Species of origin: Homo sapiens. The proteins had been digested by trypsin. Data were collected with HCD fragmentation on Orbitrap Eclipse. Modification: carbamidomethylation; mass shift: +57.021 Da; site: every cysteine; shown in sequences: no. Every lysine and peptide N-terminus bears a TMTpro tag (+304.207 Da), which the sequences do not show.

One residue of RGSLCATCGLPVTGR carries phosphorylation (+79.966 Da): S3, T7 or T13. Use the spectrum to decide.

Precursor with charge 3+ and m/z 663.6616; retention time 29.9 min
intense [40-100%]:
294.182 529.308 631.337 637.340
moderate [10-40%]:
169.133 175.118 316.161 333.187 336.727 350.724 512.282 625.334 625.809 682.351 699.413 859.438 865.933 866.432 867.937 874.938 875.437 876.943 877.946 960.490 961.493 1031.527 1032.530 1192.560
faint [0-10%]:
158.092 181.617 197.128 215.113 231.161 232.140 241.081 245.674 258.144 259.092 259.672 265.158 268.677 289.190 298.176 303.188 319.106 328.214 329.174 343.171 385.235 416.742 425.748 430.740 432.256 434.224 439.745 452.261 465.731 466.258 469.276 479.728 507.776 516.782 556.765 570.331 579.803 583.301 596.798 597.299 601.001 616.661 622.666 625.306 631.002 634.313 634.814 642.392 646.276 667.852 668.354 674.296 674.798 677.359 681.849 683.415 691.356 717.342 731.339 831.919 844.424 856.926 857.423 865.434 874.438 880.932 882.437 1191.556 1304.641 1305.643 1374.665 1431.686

Site = S3; peptide = RGS(+79.97)LCATCGLPVTGR. Modification at S3 explains y9 at 960.490, y10 at 1031.527 and y11 at 1191.556; modification at T7 does not. Checked against y5 at 529.308, y7 at 699.413 and y8 at 859.438: S3 fits, no fit for T13.

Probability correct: 99%
Fragment annotation: {"y1": 175.118, "y2": 232.140, "y3": 333.187, "y4": 432.256, "y5": 529.308, "y5^2": 265.158, "y6": 642.392, "y7": 699.413, "y8": 859.438, "y9": 960.490, "y10": 1031.527, "y11": 1191.556, "y12": 1304.641, "b1^2": 231.161, "b2^2": 259.672, "b3^2": 343.171, "b5^2": 479.728, "b9^2": 674.296, "y1-17": 158.092, "y2-17": 215.113, "y3-17": 316.161, "y5-17": 512.282, "b3-98^2": 294.182, "b4-98^2": 350.724, "b5-98^2": 430.740, "b6-98^2": 466.258, "b7-98^2": 516.782, "b7-18^2": 556.765, "b8-98^2": 596.798, "b9-98^2": 625.306, "b10-98^2": 681.849, "prec-98^3": 631.002, "internal VTG": 258.144, "internal PVT": 298.176, "internal TCG": 319.106, "b8-98^2+i": 597.299, "b9^2+i": 674.798, "y9+i": 961.493}